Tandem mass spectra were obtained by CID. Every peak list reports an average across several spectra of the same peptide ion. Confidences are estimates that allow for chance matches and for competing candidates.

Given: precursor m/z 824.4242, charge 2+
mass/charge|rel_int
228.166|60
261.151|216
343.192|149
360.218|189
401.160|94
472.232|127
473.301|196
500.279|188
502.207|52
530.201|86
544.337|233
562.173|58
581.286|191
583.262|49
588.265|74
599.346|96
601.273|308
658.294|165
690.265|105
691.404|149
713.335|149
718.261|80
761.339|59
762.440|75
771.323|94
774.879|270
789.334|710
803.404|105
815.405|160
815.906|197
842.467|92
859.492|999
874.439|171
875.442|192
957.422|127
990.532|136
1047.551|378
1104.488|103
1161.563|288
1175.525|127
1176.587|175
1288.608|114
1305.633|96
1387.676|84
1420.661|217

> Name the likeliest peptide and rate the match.
VKDEEGMPAFALVNK, probability 0.99

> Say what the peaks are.
b2+: 228.166
y2+: 261.151
b3+: 343.192
y3+: 360.218
b4+: 472.232
y4+: 473.301
int PAFAL: 500.279
int KDEE: 502.207
y5+: 544.337
b5-H2O+: 583.262
b11++: 588.265
int PAFALV: 599.346
b5+: 601.273
b6+: 658.294
y6+: 691.404
a7+: 761.339
y7+: 762.440
b7-H2O+: 771.323
y14++: 774.879
b7+: 789.334
p-H2O++: 815.405
p-NH3++: 815.906
y8-NH3+: 842.467
y8+: 859.492
b9+: 957.422
y9+: 990.532
y10+: 1047.551
b10+: 1104.488
b11+: 1175.525
y11+: 1176.587
b12+: 1288.608
y12+: 1305.633
b13+: 1387.676
y13+: 1420.661

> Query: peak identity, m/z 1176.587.
The ion at m/z 1176.587 is y11+, corresponding to the last 11 residues (EGMPAFALVNK), charge 1+.

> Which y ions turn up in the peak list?
y2, y3, y4, y5, y6, y7, y8, y9, y10, y11, y12, y13 and y14.

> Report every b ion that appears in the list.
b2, b3, b4, b5, b6, b7, b9, b10, b11, b12 and b13.